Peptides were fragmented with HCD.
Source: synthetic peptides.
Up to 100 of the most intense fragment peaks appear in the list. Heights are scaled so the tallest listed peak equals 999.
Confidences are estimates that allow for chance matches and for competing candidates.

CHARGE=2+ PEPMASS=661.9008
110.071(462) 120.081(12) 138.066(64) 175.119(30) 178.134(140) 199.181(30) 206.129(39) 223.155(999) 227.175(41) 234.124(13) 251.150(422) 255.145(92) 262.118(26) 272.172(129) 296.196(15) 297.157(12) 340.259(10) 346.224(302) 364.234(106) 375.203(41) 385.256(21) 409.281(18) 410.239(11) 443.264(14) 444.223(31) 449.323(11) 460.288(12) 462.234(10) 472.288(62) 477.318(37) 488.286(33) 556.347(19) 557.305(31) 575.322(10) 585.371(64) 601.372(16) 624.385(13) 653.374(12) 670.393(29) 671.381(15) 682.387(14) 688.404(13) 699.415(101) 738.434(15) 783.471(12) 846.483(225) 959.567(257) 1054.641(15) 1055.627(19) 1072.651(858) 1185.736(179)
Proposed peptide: HILLFNISIPR
How sure: 99%
Alternative assignments: none
Mods: none
Bonds covered: 10 of 10
Neutral mass: 1321.787 Da
Order not shown by the fragments: none
Explained peaks:
- 110.071: Imm-H
- 120.081: Imm-F
- 175.119: y1
- 199.181: int. IL-CO
- 223.155: a2
- 227.175: int. IL
- 234.124: int. FN-CO
- 251.150: b2
- 255.145: y2-NH3
- 262.118: int. FN
- 272.172: y2
- 340.259: int. ILL
- 346.224: b3-H2O
- 364.234: b3
- 375.203: int. LFN
- 385.256: y3
- 449.323: a4
- 462.234: int. FNIS
- 472.288: y4
- 477.318: b4
- 488.286: int. LLFN
- 585.371: y5
- 624.385: b5
- 682.387: y6-NH3
- 699.415: y6
- 738.434: b6
- 846.483: y7
- 959.567: y8
- 1054.641: y9-H2O
- 1055.627: y9-NH3
- 1072.651: y9
- 1185.736: y10